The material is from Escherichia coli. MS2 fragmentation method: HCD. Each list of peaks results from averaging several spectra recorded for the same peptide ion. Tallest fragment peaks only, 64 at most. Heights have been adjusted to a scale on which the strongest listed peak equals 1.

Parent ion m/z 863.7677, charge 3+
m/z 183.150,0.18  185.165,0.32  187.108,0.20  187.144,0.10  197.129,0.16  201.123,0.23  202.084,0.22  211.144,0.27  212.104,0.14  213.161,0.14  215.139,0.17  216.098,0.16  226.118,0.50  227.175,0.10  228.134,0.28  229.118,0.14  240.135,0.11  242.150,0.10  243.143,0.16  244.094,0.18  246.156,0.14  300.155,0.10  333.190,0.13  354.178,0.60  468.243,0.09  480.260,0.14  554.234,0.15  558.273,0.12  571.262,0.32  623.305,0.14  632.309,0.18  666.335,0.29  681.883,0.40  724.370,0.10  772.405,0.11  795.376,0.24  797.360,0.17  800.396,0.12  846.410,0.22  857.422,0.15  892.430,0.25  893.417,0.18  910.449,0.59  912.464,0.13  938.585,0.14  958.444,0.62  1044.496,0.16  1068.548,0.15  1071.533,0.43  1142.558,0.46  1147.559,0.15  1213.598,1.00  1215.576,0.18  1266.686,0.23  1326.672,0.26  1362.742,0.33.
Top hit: QHSAFPELPQQIAALYEWFSAR (prob. 99%)
PTMs: none | Formula: C121H173N31O33 | Calculated mass: 2588.2812 Da | Bond coverage: 13 of 21 | Protein match: Uncharacterized protein YjcZ (yjcZ, P39267) | Species: Escherichia coli
Labelled peaks: 246.156 = y2 | 333.190 = y3 | 480.260 = y4 | 666.335 = y5 | 795.376 = y6 | 958.444 = y7 | 1071.533 = y8 | 1142.558 = y9 | 1213.598 = y10 | 1326.672 = y11 | 571.262 = b5 | 797.360 = b7 | 910.449 = b8 | 632.309 = b11++ | 724.370 = b13++ | 554.234 = b5-NH3 | 892.430 = b8-H2O | 893.417 = b8-NH3 | 623.305 = b11-H2O++ | 183.150 = LP-CO internal | 211.144 = LP internal | 226.118 = PQ internal | 242.150 = QI internal | 354.178 = PQQ internal | 468.243 = ELPQ internal